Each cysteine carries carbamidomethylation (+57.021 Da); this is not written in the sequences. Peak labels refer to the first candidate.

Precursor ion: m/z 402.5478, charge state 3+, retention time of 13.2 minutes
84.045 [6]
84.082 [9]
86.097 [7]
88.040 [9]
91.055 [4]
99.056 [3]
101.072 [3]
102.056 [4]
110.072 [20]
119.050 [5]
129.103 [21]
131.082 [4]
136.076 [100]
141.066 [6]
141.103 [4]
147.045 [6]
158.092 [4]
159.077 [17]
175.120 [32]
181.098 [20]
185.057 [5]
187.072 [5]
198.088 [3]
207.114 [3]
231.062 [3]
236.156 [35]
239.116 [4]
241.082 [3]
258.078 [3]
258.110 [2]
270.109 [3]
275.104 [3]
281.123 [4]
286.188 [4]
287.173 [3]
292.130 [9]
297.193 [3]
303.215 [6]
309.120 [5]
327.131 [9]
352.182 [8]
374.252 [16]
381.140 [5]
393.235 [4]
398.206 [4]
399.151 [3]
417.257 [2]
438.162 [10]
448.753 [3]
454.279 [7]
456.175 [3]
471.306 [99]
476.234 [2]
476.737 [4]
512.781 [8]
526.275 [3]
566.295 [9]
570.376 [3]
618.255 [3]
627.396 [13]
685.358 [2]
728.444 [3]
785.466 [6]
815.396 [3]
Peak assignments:
175.120	y1 +R
303.215	y2 +K
374.252	y3 +A
471.306	y4 +P
236.156	y4 2+
570.376	y5 +V
627.396	y6 +G
728.444	y7 +T
785.466	y8 +G
393.235	y8 2+
292.130	b2 +YQ
158.092	y1-NH3
286.188	y2-NH3
454.279	y4-NH3
448.753	y9-H2O 2+
512.781	y10-H2O 2+
275.104	b2-NH3
618.255	b6-H2O
131.082	internal GT-CO
141.066	internal GT-H2O
159.077	internal GT
187.072	internal EG
258.110	internal QE
297.193	internal PAK
84.045	imm. E-H2O
84.082	imm. K-NH3
101.072	imm. Q
102.056	imm. E
136.076	imm. Y
Best hit: YQEGTGVPAKR 0.99
Formula: C52H84N16O17
Theoretical neutral mass: 1204.6200 Da
Intensity explained: 67%
Cleavages seen: 9 of 10
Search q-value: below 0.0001

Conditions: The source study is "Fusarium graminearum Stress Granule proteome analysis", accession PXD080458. Organism(s): Fusarium graminearum. Recorded for this sample: extract: stress granule-enriched fraction. Proteins were subjected to digestion with trypsin. Which instrument? Q Exactive.